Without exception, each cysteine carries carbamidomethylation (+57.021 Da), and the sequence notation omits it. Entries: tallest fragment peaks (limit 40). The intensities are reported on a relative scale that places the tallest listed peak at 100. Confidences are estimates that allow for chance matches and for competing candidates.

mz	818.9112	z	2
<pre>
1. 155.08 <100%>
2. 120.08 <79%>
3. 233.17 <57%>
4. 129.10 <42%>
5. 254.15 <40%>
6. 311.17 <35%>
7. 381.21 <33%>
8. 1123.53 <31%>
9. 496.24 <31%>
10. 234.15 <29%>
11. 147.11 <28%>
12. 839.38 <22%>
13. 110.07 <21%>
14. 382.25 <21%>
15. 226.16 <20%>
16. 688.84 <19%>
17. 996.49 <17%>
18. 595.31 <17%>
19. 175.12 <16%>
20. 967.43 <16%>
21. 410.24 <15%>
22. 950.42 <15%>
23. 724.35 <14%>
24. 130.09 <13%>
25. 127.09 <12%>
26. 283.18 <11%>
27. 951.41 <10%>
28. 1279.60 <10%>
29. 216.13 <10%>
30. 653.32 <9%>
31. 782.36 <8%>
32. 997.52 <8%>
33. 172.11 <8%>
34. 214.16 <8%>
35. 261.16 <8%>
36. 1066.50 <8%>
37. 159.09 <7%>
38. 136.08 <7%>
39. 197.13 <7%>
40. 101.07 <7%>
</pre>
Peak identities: 101.07 -> Imm-Q; 120.08 -> Imm-F; 127.09 -> internal PG-CO; 129.10 -> y1-H2O+; 130.09 -> y1-NH3+; 147.11 -> y1+; 155.08 -> internal PG; 216.13 -> y2-H2O+; 233.17 -> a2+; 234.15 -> y2+; 254.15 -> internal PGV; 261.16 -> b2+; 311.17 -> internal PGVG; 381.21 -> y3+; 410.24 -> internal PGVGV; 496.24 -> y4+; 595.31 -> y5+; 688.84 -> y13++; 724.35 -> y6+; 839.38 -> y7+; 950.42 -> y8-NH3+; 967.43 -> y8+; 1066.50 -> y9+; 1123.53 -> y10+; 1279.60 -> y12+
Proposed peptide: FIPGVGVQDEVDFSK
Confidence: secure, 99%
Other possibilities: none
Formula: C75H113N17O24
Calculated monoisotopic mass: 1635.8144 Da
Precursor error: -4.0 ppm
Explained intensity: 79%
Backbone bonds with an ion: 12 of 14
Source protein: Large ribosomal subunit protein uL30m (mrpl33, Q1K8Y7)
Species: Neurospora crassa
Precursor neutral mass: 1635.808 Da

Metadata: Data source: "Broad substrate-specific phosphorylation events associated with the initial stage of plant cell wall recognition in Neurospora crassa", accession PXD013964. The sample was taken from Neurospora crassa. Experimental condition: strain: FGSC 2489; genotype: wild type; medium: Vogel's salts, pre-grown on 2% sucrose; treatment: cellobiose; dose: 0.5%; time: 2 minute. Digestion was done with trypsin. What were the spectra measured on? Q Exactive.